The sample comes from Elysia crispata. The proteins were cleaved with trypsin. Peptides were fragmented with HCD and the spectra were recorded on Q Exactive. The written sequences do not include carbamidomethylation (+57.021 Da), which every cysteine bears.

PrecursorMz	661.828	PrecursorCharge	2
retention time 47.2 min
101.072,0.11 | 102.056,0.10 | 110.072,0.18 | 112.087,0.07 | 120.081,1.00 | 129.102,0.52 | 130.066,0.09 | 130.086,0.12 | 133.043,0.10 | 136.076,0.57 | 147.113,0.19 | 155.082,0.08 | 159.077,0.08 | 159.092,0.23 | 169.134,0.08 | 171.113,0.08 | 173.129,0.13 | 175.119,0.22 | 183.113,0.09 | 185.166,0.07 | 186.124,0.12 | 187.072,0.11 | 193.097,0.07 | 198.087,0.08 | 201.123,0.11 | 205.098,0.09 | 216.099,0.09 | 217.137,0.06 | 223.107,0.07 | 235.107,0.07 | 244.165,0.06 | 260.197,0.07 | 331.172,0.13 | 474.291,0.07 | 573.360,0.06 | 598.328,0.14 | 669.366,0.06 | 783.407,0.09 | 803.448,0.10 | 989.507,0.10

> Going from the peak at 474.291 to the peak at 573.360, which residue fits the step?
The peaks are 99.069 apart, matching valine (V) with residue mass 99.068.

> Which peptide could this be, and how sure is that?
ADFGETEVDVLK 0.99

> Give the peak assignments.
imm. E 102.056 | imm. F 120.081 | y1-H2O 129.102 | y1-NH3 130.086 | y1 147.113 | a2 159.077 | b2 187.072 | y2 260.197 | y4 474.291 | y5 573.360 | y7 803.448 | y9 989.507